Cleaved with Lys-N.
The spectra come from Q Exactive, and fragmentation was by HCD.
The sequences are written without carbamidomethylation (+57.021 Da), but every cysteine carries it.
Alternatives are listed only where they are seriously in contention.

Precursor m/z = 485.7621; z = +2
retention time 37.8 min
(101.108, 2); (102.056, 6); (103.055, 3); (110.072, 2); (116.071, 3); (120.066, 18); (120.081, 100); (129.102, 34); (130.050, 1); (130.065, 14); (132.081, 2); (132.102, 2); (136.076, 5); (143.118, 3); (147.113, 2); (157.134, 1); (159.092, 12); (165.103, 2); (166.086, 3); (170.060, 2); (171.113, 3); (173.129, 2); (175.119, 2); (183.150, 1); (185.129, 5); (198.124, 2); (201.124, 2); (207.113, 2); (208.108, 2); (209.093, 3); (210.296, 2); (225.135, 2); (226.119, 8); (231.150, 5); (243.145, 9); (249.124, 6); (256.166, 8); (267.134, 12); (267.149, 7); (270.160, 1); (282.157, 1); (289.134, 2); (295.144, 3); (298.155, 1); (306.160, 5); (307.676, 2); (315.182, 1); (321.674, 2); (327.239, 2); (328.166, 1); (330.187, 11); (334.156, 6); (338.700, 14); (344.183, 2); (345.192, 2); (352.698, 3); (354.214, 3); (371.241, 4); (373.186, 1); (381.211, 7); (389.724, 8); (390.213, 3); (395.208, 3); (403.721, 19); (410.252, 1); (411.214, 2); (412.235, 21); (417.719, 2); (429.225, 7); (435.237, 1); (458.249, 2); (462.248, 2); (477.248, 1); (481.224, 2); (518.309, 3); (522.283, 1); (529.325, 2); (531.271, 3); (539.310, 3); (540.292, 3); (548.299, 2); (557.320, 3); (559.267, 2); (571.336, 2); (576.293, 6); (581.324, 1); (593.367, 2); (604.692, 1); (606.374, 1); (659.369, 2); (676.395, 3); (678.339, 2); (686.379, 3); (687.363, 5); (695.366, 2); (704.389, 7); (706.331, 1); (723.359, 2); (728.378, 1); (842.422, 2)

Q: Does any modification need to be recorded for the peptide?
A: No modifications to list.

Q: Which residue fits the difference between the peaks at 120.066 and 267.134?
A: The gap equals 147.068 and corresponds to phenylalanine (F), which has a residue mass of 147.068.

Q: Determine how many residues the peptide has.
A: 7 residues long.

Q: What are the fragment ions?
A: 101.108 (a1), 102.056 (y1-H2O), 120.066 (y1), 120.081 (Imm-F), 159.092 (Imm-W), 225.135 (b2-H2O), 226.119 (b2-NH3), 243.145 (b2), 249.124 (y2-H2O), 267.134 (y2), 267.149 (int. FF-CO), 270.160 (b4-H2O 2+), 295.144 (int. FF), 306.160 (int. WF-CO), 315.182 (int. KW), 334.156 (int. WF), 344.183 (b5-NH3 2+), 352.698 (b5 2+), 354.214 (b3-NH3), 371.241 (b3), 417.719 (b6-NH3 2+), 429.225 (int. NKW), 462.248 (int. KWF), 477.248 (precursor-NH3 2+), 481.224 (int. WFF), 529.325 (a4), 539.310 (b4-H2O), 540.292 (b4-NH3), 557.320 (b4), 576.293 (int. NKWF), 676.395 (a5), 686.379 (b5-H2O), 687.363 (b5-NH3), 704.389 (b5), 728.378 (y5), 842.422 (y6)

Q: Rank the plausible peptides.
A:
1. KNKWFFT	0.99

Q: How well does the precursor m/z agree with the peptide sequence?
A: Using the theoretical m/z of 485.7609, one obtains an error of +2.5 ppm.